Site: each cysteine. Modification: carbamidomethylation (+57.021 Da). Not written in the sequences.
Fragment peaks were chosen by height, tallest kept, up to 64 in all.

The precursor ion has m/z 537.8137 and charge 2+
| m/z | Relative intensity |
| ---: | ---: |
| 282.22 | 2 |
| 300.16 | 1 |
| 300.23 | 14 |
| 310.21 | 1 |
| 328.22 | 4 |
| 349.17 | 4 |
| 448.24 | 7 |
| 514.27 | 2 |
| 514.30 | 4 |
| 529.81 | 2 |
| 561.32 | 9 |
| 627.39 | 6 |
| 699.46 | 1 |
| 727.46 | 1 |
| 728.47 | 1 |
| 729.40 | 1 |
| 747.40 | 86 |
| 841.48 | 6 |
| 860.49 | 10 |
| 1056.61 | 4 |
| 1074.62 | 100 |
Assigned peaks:
349.17	y3 +DSK
448.24	y4 +V
561.32	y5 +L
747.40	y6 +W
860.49	y7 +I
328.22	b2 +K[+86.0368]I
514.30	b3 +W
627.39	b4 +L
841.48	b6 +VD
729.40	y6-H2O
310.21	b2-H2O
300.23	a2
1074.62	prec
514.27	int(WLVD)
Candidates:
1) K[+86.0368]IWLVDSK (0.90)
Theoretical neutral mass: 1073.6121 Da
Share of listed intensity explained: 95%
Bond coverage: 6 of 7
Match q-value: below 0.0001
Source protein: NADP-dependent malic enzyme (Me1, P06801)
Taxon: Mus musculus
Precursor neutral mass: 1073.613 Da
Residues whose order the peaks leave open: S7-K8

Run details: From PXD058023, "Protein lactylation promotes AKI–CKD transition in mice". Origin (species): Mus musculus. The peptides come from proteins digested with trypsin. Instrument = timsTOF Pro. Multiply charged fragments may be listed at their singly charged m/z, since the data were charge-deconvoluted.